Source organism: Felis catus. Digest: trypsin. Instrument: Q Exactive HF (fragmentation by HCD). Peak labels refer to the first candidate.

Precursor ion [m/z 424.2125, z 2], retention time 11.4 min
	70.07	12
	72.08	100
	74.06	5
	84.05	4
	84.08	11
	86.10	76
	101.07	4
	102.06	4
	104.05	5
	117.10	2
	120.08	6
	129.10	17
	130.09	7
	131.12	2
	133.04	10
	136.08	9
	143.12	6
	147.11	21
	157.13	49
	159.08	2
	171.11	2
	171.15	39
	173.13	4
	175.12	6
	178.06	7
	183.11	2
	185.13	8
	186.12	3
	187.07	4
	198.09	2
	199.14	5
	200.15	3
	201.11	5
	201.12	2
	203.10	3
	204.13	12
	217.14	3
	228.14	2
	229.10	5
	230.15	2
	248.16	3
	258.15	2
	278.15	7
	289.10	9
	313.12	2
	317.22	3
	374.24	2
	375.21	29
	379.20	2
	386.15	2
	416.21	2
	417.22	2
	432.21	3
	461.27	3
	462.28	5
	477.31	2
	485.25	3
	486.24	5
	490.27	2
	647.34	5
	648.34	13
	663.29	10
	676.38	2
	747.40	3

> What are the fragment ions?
[(70.07, "imm(P)"), (84.05, "imm(Q-NH3)"), (84.08, "imm(K-NH3)"), (86.10, "imm(L/I)"), (101.07, "imm(Q)"), (104.05, "imm(M)"), (129.10, "y1-H2O"), (130.09, "y1-NH3"), (133.04, "imm(C(cam))"), (147.11, "y1"), (157.13, "a2"), (185.13, "b2"), (278.15, "y2"), (375.21, "y3"), (386.15, "internal C[Carbamidomethyl]QP"), (485.25, "y4-H2O"), (486.24, "y4-NH3"), (663.29, "y5")]

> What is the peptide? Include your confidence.
ALC[Carbamidomethyl]QPMK
Chance of being right: 95%
Probable co-eluting peptide: VVGESGLGK (2+), giving b2 199.14, y2 204.13, y3 317.22, y4 374.24, y5 461.27, y7 647.34